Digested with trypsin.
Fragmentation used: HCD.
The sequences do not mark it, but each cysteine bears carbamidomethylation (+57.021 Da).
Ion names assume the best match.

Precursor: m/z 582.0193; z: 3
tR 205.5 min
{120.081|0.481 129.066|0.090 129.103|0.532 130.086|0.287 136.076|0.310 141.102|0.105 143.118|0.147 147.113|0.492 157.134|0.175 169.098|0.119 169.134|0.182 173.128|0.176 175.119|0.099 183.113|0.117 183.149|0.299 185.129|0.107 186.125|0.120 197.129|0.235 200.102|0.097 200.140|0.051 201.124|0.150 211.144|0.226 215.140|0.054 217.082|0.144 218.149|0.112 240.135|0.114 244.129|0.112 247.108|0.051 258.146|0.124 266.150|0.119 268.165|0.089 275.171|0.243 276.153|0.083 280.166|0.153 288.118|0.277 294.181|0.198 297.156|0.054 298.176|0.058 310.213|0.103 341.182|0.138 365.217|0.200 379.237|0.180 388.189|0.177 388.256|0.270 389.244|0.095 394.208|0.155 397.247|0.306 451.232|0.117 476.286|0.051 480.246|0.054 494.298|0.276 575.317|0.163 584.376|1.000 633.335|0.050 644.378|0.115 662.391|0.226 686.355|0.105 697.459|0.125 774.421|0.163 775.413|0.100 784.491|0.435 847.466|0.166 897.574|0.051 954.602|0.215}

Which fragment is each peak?
147.113 [y1]; 218.149 [y2]; 275.171 [y3]; 388.256 [y4]; 584.376 [y6]; 697.459 [y7]; 784.491 [y8]; 897.574 [y9]; 954.602 [y10]; 211.144 [b2]; 298.176 [b3]; 397.247 [b4]; 494.298 [b5]; 662.391 [b7]; 847.466 [b9]; 129.103 [y1-H2O]; 130.086 [y1-NH3]; 200.140 [y2-H2O]; 201.124 [y2-NH3]; 258.146 [y3-NH3]; 280.166 [b3-H2O]; 379.237 [b4-H2O]; 476.286 [b5-H2O]; 644.378 [b7-H2O]; 183.149 [a2]; 129.066 [int(GA)]; 141.102 [int(PA-CO)]; 169.098 [int(PA)]; 169.134 [int(VP-CO)]; 197.129 [int(VP)]; 200.102 [int(AQ)]; 266.150 [int(PPA)]; 294.181 [int(VPP)]; 297.156 [int(PAQ)]; 310.213 [int(IPV)]; 365.217 [int(VPPA)]; 394.208 [int(PPAQ)]; 451.232 [int(PPAQG)]

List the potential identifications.
PLSVPPAQGLSIPVIGAK
Confidence: firm, 99%